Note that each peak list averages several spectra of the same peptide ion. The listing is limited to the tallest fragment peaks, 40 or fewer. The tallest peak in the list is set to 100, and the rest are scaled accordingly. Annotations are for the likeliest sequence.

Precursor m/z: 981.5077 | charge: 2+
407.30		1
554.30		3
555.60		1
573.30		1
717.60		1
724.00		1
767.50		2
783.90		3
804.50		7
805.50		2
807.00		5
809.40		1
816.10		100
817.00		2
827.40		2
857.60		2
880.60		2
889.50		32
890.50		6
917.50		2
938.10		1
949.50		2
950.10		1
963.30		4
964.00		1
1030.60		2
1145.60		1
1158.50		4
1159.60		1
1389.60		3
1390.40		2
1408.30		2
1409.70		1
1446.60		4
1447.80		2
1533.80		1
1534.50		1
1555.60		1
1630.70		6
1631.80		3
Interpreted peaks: 816.10 [y14++], 889.50 [y15++], 804.50 [y6], 1630.70 [y14], 807.00 [y14-H2O++], 1446.60 [y12], 1158.50 [b11], 1389.60 [y11], 554.30 [y4], 1631.80 [y14 M+1], 917.50 [y7], 805.50 [y6 M+1], 1390.40 [y11 M+1], 1159.60 [b11 M+1]
Ranking:
* ALFPSGPM(ox)DLISYFFLK 99%
Mods: oxidation on M8 | Molecular formula: C96H140N18O24S | Theoretical neutral mass: 1961.0009 Da | Intensity explained: 79% | Bonds covered: 7 of 16 | Source protein: Ubiquinone biosynthesis protein coq9, mitochondrial (coq9, O13850) | Taxon: Schizosaccharomyces pombe | Order not shown by the fragments: A1-L2, P4-S5, P7-L10, S12-Y13, F14-K17

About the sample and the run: The origin of the sample is Schizosaccharomyces pombe. Fragmentation mode: CID. MS2 resolution: low (0.5 m/z tolerance).